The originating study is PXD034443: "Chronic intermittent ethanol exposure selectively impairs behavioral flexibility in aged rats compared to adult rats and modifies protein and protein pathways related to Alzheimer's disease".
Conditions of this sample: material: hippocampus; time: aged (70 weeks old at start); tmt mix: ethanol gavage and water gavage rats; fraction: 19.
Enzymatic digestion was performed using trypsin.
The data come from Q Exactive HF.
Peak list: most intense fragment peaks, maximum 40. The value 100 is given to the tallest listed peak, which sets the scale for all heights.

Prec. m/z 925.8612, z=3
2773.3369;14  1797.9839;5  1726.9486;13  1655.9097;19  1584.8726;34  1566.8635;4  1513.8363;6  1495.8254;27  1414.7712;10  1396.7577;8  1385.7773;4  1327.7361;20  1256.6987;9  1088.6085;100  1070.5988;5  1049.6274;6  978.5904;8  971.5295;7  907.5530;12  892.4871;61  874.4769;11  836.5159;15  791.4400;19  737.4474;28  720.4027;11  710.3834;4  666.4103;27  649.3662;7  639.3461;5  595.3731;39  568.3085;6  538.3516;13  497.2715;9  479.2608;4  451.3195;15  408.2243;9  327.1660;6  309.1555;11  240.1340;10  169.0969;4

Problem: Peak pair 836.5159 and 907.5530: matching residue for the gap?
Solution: The difference is 71.0371, which corresponds to alanine (A), residue mass 71.0371.

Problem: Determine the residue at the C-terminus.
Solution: Lysine (K)

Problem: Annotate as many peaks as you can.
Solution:
y1 451.3195
y2 538.3516
y3 595.3731
y4 666.4103
y5 737.4474
y6 836.5159
y7 907.5530
y8 978.5904
y9 1049.6274
b4 649.3662
b5 720.4027
b6 791.4400
b7 892.4871
b9 1088.6085
b11 1256.6987
b12 1327.7361
b13 1414.7712
b14 1513.8363
b15 1584.8726
b16 1655.9097
b17 1726.9486
b18 1797.9839
b7-H2O 874.4769
b8-H2O 971.5295
b9-H2O 1070.5988
b13-H2O 1396.7577
b14-H2O 1495.8254
b15-H2O 1566.8635
int(PA) 169.0969
int(PAA) 240.1340
int(PAAS) 327.1660
int(PAASVA) 497.2715

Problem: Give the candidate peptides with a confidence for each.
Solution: (+304.21)-AAAMAATPVPAASVAAAAAAVAAGSK(+304.21) 99%

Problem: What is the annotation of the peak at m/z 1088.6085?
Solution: m/z 1088.6085 is assigned as b9, that is, the first 9 residues (AAAMAATPV), charge 1+.

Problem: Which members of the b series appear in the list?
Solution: b4, b5, b6, b7, b9, b11, b12, b13, b14, b15, b16, b17 and b18.

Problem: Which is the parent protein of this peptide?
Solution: Guanylate cyclase soluble subunit alpha-2 (Gucy1a2, Q9WVI4), residues 50 to 75.

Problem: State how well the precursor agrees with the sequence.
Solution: Taking 925.8609 as the calculated m/z, the error equals +0.3 ppm.